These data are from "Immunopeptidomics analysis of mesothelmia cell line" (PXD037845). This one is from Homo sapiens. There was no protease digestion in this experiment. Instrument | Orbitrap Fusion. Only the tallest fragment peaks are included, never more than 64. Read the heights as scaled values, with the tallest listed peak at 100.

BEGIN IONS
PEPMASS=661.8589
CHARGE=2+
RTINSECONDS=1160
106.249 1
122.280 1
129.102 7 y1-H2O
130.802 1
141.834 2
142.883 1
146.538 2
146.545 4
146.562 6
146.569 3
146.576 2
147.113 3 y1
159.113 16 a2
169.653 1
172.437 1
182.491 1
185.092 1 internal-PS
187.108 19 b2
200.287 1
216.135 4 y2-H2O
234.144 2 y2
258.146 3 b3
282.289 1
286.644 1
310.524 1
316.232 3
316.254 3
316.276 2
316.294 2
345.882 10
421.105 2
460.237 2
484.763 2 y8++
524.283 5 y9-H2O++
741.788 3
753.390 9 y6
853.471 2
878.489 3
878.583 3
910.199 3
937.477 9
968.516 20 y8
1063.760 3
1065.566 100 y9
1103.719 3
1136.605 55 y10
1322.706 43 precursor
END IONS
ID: SVAPSKAREYSK (prob. 99%)
Formula: C57H95N17O19; Calculated mass: 1321.6990 Da; Precursor error: +3.2 ppm; Cleavages seen: 6 of 11; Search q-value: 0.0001; From protein: MICOS complex subunit MIC13 (MICOS13, Q5XKP0); Residues: 96-107; Precursor neutral mass: 1321.703 Da; Order not shown by the fragments: S1-V2, S5-K6, A7-Y10